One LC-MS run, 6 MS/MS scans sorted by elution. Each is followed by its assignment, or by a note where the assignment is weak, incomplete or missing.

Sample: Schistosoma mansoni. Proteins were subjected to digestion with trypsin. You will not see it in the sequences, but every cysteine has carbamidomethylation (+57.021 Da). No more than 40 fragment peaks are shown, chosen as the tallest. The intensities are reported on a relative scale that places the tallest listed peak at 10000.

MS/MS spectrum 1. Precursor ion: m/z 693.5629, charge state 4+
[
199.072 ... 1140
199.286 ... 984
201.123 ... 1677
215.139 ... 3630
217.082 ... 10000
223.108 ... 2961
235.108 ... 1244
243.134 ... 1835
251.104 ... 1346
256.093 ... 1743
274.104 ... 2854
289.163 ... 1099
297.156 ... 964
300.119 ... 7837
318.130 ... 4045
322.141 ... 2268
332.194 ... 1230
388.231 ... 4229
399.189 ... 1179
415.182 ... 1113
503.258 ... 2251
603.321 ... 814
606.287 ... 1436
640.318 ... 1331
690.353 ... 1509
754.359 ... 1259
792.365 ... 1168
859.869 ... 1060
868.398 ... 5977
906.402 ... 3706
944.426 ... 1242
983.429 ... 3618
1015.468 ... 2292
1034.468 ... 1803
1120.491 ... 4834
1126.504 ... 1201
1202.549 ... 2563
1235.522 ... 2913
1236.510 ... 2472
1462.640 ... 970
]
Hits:
* SETVGESYALNSANIDHDNNHDVNR (very strong, 99%)
Modifications: none | Chemical formula: C112H171N37O46 | Backbone bonds with an ion: 12 of 24 | Protein match: AP-2 complex subunit alpha (A0A3Q0KHN0) | Location: 629-653 | Protein's organism: Schistosoma mansoni
Fragment ions: 289.163 y2; 388.231 y3; 503.258 y4; 640.318 y5; 754.359 y6; 868.398 y7; 983.429 y8; 1120.491 y9; 1235.522 y10; 1462.640 y12; 217.082 b2; 318.130 b3; 199.072 b2-H2O; 300.119 b3-H2O; 399.189 b4-H2O; 201.123 TV internal; 223.108 SY-CO internal; 235.108 YA internal; 251.104 SY internal; 256.093 GES-H2O internal; 274.104 GES internal; 322.141 SYA internal
Likely interfering peptide: AIPAQNWSDTQR, charge 2, m/z 693.84; its peaks: 606.287 y5; 792.365 y6; 906.402 y7; 1034.468 y8; 1202.549 y10

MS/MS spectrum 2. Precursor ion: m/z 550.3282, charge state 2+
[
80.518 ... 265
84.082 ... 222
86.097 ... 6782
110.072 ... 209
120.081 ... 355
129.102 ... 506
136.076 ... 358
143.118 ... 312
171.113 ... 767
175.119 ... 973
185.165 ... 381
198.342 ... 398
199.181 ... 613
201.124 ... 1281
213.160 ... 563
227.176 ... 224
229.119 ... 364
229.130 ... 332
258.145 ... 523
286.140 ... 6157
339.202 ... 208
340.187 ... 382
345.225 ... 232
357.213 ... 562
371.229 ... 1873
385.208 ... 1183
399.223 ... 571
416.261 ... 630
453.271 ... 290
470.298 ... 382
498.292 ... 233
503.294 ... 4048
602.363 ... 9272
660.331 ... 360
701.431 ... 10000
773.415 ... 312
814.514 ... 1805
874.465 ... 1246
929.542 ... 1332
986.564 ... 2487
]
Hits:
* LGDIVVSAVAR (very strong, 99%)
Modifications: none | Chemical formula: C48H86N14O15 | Backbone bonds with an ion: 9 of 10
Fragment ions: 175.119 y1; 345.225 y3; 416.261 y4; 503.294 y5; 602.363 y6; 701.431 y7; 814.514 y8; 929.542 y9; 986.564 y10; 171.113 b2; 286.140 b3; 399.223 b4; 498.292 b5; 229.130 y2-NH3; 143.118 a2; 258.145 a3; 371.229 a4; 470.298 a5; 185.165 IV-CO internal; 201.124 DI-CO internal; 213.160 IV internal; 229.119 DI internal; 357.213 VVSA internal; 385.208 GDIV internal; 86.097 immonium L/I

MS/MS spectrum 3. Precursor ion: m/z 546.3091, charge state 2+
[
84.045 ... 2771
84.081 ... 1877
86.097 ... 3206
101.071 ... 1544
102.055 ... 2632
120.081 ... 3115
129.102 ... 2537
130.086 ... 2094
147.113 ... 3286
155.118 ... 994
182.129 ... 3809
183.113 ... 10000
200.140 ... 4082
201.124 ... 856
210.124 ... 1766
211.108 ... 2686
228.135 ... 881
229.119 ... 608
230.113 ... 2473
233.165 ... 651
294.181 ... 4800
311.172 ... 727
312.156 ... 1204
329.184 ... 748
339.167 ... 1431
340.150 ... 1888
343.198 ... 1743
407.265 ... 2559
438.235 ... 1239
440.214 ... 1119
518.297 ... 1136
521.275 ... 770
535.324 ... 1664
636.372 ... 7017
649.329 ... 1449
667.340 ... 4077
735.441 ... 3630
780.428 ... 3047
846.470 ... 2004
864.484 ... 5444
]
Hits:
* QVEVTQLFK (very strong, 99%)
Modifications: none | Chemical formula: C50H82N12O15 | Backbone bonds with an ion: 7 of 8 | Protein match: Antigen Sm21.7 (SM21.7, P32070) | Location: 107-115 | Protein's organism: Schistosoma mansoni
Fragment ions: 147.113 y1; 294.181 y2; 407.265 y3; 535.324 y4; 636.372 y5; 735.441 y6; 864.484 y7; 228.135 b2; 129.102 y1-H2O; 130.086 y1-NH3; 518.297 y4-NH3; 846.470 y7-H2O; 210.124 b2-H2O; 211.108 b2-NH3; 339.167 b3-H2O; 340.150 b3-NH3; 438.235 b4-H2O; 667.340 b6-H2O; 780.428 b7-H2O; 101.071 a1; 200.140 a2; 329.184 a3; 183.113 VT-H2O internal; 201.124 VT internal; 229.119 VE internal; 230.113 TQ internal; 343.198 TQL internal; 84.045 immonium E-H2O; 84.081 immonium K-NH3; 86.097 immonium L/I; 102.055 immonium E; 120.081 immonium F

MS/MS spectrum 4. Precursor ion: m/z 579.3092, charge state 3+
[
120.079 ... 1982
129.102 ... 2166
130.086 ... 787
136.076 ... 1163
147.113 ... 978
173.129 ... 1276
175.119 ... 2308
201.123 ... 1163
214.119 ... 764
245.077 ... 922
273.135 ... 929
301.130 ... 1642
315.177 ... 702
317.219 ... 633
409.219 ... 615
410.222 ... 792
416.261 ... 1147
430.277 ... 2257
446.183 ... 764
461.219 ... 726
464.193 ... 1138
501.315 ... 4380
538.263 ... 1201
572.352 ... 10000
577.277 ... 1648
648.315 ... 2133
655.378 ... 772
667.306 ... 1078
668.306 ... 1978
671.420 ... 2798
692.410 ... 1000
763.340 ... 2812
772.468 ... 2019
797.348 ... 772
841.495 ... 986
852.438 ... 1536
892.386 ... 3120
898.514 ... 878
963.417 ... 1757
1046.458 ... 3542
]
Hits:
* KDIAQVTQCIYALGR (weak, 45%)
* KDIAQVTQCLYALGR (weak, 45%)
Fragment ions (best match): 175.119 y1; 416.261 y4; 692.410 y6; 852.438 y7; 655.378 b6; 136.076 immonium Y
Likely interfering peptide: HYYLADEATVAAAIAR, charge 3, m/z 578.97; its peaks: 301.130 b2; 430.277 y4; 464.193 b3; 501.315 y5; 572.352 y6; 577.277 b4; 648.315 b5; 671.420 y7; 763.340 b6; 772.468 y8; 892.386 b7; 963.417 b8

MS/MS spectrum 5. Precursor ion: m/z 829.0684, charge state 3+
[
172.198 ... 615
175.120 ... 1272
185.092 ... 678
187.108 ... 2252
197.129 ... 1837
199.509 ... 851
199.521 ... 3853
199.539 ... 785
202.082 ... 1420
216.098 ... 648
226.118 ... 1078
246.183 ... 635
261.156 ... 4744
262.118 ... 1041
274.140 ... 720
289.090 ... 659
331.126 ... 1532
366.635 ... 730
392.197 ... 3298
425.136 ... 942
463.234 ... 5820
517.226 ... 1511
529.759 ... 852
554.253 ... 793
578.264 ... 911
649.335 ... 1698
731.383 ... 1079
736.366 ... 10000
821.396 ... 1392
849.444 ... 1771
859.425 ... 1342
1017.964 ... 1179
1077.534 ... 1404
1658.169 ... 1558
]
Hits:
* SVSNESSSPVLSSFNNLSSVAMNK (strong, 90%)
Modifications: none | Chemical formula: C103H169N29O40S | Backbone bonds with an ion: 10 of 23 | Protein match: Ras-associating domain-containing protein (A0A3Q0KQU8) | Location: 557-580 | Protein's organism: Schistosoma mansoni
Fragment ions: 261.156 y2; 392.197 y3; 463.234 y4; 649.335 y6; 736.366 y7; 849.444 y8; 1077.534 y10; 187.108 b2; 274.140 b3; 517.226 b5; 185.092 SP internal; 197.129 PV internal; 202.082 SN internal; 262.118 FN internal; 331.126 SNE internal

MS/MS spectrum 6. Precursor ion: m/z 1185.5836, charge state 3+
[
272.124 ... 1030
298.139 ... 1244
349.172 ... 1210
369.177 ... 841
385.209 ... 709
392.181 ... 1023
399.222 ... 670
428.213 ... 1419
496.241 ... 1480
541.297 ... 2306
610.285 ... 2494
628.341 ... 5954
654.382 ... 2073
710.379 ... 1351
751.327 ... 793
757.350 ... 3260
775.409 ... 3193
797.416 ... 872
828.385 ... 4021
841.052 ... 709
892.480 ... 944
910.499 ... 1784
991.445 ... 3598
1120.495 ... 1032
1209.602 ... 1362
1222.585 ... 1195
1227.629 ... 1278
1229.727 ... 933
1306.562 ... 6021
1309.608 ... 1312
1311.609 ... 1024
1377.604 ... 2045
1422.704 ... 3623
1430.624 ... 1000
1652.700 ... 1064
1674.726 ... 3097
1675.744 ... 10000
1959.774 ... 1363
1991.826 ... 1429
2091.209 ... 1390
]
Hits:
* ILGDVGVPVKQEQSLSTEPAEAWEYAFNFDSK (strong, 90%)
Modifications: none | Chemical formula: C161H240N38O53 | Backbone bonds with an ion: 12 of 31 | Protein match: Fer-1-related (A0A5K4EQ24) | Location: 1014-1045 | Protein's organism: Schistosoma mansoni
Fragment ions: 349.172 y3; 496.241 y4; 610.285 y5; 757.350 y6; 828.385 y7; 991.445 y8; 1120.495 y9; 1306.562 y10; 1377.604 y11; 1674.726 y14; 399.222 b4; 654.382 b7; 1209.602 b23-NH3++; 272.124 GDV internal; 298.139 EPA internal; 369.177 PAEA internal; 385.209 LGDV internal; 710.379 PVKQEQ internal